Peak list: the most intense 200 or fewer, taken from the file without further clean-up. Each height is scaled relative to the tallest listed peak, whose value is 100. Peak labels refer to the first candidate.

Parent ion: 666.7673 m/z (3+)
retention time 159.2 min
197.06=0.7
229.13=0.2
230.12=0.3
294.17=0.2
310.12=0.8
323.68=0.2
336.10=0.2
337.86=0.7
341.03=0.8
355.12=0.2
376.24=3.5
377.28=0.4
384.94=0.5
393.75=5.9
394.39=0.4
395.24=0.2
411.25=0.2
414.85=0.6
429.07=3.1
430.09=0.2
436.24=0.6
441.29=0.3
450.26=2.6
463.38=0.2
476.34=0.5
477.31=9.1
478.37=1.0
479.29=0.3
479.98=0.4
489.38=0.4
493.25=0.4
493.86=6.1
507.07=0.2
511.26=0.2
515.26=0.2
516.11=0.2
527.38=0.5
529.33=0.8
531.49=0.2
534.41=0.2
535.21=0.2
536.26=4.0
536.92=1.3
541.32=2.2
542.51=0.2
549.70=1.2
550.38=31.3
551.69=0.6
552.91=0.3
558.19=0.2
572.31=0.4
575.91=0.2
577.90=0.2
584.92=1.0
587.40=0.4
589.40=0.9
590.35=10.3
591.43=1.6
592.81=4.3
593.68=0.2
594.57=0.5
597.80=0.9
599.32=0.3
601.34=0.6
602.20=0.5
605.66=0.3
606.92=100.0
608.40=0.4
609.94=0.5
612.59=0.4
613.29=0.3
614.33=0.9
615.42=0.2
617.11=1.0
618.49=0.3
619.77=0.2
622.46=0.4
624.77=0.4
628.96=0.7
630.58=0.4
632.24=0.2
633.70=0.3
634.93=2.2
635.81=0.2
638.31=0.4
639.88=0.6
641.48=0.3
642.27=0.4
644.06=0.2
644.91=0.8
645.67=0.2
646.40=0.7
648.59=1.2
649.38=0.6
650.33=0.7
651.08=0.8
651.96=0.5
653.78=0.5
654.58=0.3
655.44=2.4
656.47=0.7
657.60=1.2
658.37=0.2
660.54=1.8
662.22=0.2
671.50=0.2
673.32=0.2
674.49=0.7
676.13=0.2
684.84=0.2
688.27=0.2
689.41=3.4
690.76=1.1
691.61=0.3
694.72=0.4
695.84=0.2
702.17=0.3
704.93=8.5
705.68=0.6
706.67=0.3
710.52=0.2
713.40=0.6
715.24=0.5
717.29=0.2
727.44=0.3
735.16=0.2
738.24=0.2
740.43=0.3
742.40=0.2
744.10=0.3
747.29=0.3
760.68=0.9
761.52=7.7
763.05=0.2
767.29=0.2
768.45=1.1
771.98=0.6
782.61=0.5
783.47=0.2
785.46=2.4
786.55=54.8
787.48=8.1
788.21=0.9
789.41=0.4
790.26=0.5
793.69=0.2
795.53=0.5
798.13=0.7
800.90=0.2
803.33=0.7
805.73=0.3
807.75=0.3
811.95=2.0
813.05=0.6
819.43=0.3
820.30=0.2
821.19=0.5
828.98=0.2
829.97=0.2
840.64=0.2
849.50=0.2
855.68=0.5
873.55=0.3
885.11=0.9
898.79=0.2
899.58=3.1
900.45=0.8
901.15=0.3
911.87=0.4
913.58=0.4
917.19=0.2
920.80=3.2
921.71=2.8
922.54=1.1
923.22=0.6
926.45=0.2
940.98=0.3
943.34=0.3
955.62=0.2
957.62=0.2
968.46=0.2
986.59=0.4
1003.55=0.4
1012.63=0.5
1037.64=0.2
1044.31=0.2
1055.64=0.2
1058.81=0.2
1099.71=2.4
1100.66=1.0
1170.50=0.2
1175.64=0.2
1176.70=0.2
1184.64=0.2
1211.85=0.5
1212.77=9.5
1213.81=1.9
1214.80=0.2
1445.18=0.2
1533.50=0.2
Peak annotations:
ion	m/z
y1	376.24
y2	477.31
y3	590.35
y4	689.41
y5	786.55
y5(2+)	393.75
b6(2+)	493.86
b8	1212.77
b8(2+)	606.92
b9(2+)	655.44
b10(2+)	704.93
b11(2+)	761.52
b12(2+)	811.95
y8(2+) or b7(2+)	550.38
y1 13C	377.28
y2 13C	478.37
y3 13C	591.43
y5 13C	787.48
b8 13C	1213.81
Likeliest peptide: (+229.16)-K(+229.16)SPGASLLPVLTK(+229.16) 0.99
Modified residues: a TMT 6/10/11-plex tag on the N-terminus, a TMT 6/10/11-plex tag on K1 and a TMT 6/10/11-plex tag on K13 | Theoretical neutral mass: 1997.2857 Da | Explained intensity: 72% | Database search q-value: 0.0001 | From protein: Triokinase/FMN cyclase (Tkfc, Q4KLZ6) | Residues: 510-522 | Species: Rattus norvegicus

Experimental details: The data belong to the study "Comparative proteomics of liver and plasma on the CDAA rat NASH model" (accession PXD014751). This sample is of Rattus norvegicus origin. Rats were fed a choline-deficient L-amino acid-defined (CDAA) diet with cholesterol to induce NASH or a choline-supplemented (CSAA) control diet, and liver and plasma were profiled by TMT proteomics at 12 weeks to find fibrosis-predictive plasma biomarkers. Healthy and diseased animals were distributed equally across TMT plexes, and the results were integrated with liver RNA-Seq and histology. Sample conditions: strain: Han Wistar (RjHan:WI); time: 12 weeks on diet; diet: CDAA and CSAA animals mixed in one TMT plex. Digestion: trypsin. The instrument was Orbitrap Fusion Lumos, and the fragmentation method was CID. Fragments were measured at unit resolution, so match them within 0.5 m/z.